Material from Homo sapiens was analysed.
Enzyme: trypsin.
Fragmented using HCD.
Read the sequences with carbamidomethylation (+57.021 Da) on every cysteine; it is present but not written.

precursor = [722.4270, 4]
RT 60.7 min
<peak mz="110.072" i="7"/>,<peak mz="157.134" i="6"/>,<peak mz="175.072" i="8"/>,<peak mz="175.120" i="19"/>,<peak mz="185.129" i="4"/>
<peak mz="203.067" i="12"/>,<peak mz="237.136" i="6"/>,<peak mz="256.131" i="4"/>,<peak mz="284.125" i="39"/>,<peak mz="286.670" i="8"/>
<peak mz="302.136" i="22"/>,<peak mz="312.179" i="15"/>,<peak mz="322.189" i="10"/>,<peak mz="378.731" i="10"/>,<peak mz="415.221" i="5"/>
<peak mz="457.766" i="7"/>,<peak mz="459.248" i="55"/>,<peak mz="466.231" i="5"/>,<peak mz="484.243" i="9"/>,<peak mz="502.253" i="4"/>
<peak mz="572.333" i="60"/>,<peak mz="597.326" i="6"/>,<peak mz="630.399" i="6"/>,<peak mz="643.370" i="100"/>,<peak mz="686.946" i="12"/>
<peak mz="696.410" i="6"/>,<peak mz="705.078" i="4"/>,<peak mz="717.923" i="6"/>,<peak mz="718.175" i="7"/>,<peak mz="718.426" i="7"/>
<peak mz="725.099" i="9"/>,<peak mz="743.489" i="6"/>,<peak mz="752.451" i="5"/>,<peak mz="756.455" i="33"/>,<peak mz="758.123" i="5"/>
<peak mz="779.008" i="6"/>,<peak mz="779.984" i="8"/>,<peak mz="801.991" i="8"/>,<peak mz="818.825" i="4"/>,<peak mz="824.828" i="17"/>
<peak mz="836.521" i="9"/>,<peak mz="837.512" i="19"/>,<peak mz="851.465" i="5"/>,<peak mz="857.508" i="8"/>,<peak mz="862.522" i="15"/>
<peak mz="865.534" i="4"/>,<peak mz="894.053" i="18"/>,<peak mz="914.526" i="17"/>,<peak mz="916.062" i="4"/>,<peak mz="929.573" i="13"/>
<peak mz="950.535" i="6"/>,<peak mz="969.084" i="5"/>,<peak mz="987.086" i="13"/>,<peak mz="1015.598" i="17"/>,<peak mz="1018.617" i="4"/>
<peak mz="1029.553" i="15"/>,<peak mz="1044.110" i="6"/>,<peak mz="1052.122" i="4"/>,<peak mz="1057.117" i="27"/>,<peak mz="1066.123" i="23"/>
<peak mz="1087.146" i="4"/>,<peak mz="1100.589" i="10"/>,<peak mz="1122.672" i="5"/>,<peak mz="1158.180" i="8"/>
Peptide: DSVLSLVHVKGRVLVALADGTLAIFHR [very high]
Modifications: none
Formula: C131H220N38O35
Theoretical neutral mass: 2885.6603 Da
Precursor mass error: +6.4 ppm
From protein: C-Jun-amino-terminal kinase-interacting protein 3 (MAPK8IP3, Q9UPT6)
Location: 1000-1026
Taxon: Homo sapiens
Measured neutral mass: 2885.679 Da
Order not shown by the fragments: D1-S2, K10-L14
Assignments: 110.072 immonium H | 157.134 internal AL-CO | 175.072 a2 | 175.120 y1 | 185.129 internal AL | 203.067 b2 | 237.136 internal VH | 284.125 b3-H2O | 286.670 y4++ | 302.136 b3 | 312.179 y2 | 322.189 y5++ | 378.731 y6++ | 415.221 b4 | 457.766 y8++ | 459.248 y3 | 484.243 b5-H2O | 502.253 b5 | 572.333 y4 | 597.326 b6-H2O | 643.370 y5 | 717.923 precursor-H2O++++ | 718.175 precursor-NH3++++ | 718.426 precursor-NH3++++ M+1 | 725.099 y20+++ | 752.451 b14++ | 756.455 y6 | 758.123 y21+++ | 801.991 b15++ | 824.828 y23+++ | 837.512 b16++ | 851.465 b8 | 857.508 y7 | 862.522 y24+++ | 894.053 b17++ | 914.526 y8 | 929.573 b18++ | 950.535 b9 | 969.084 y18++ | 987.086 b19++ | 1015.598 b20++ | 1018.617 y19++ | 1029.553 y9 | 1057.117 b21-H2O++ | 1066.123 b21++ | 1087.146 y20++ | 1100.589 y10 | 1122.672 b22++ | 1158.180 b23++